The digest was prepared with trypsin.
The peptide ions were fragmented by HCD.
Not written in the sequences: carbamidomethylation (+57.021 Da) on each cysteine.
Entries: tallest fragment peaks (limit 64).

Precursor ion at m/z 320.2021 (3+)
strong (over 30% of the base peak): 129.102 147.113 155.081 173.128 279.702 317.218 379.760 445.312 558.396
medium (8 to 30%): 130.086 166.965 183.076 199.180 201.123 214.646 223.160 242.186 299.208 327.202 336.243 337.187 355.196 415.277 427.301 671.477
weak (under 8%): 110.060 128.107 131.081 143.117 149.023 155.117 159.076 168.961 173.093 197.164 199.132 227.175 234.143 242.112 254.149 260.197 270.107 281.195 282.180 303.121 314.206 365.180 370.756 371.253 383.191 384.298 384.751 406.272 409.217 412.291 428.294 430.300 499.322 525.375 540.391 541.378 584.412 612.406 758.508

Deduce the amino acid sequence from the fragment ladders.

Neutral mass 957.584 Da (precursor m/z 320.2021, 3+).

y series read C-terminus first; origin at water plus a proton (19.018):
y1 147.113: +128.095 = K
y2 260.197: +113.084 = L/I
y3 317.218: +57.021 = G
y4 445.312: +128.094 = K
y5 558.396: +113.084 = L/I
y6 671.477: +113.081 = L/I
y7 758.508: +87.031 = S
Remainder from the last y ion to MH+: 200.08 = a gap that could be A + E

Partial sequence: <200.08>SLLKGLK. L = Leu or Ile.

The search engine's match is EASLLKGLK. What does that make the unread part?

200.08 = EA (calculated 200.080)
The peptide's calculated mass is 957.586 Da.

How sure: 99%
Peak identities: y1 (147.113) | y2 (260.197) | y3 (317.218) | y4 (445.312) | y4++ (223.160) | y5 (558.396) | y5++ (279.702) | y6 (671.477) | y6++ (336.243) | y7 (758.508) | y7++ (379.760) | y8++ (415.277) | y1-H2O (129.102) | y1-NH3 (130.086) | y2-H2O (242.186) | y3-H2O (299.208) | y4-H2O (427.301) | y4-NH3++ (214.646) | y7-H2O++ (370.756) | y8-H2O++ (406.272) | b2-H2O (183.076) | b3-H2O (270.107) | b4-H2O (383.191) | a2 (173.093) | int. AS-CO (131.081) | int. AS (159.076) | int. SL-CO (173.128) | int. LL-CO (199.180) | int. SL (201.123) | int. LL (227.175) | int. SLL (314.206) | int. LLKG (412.291)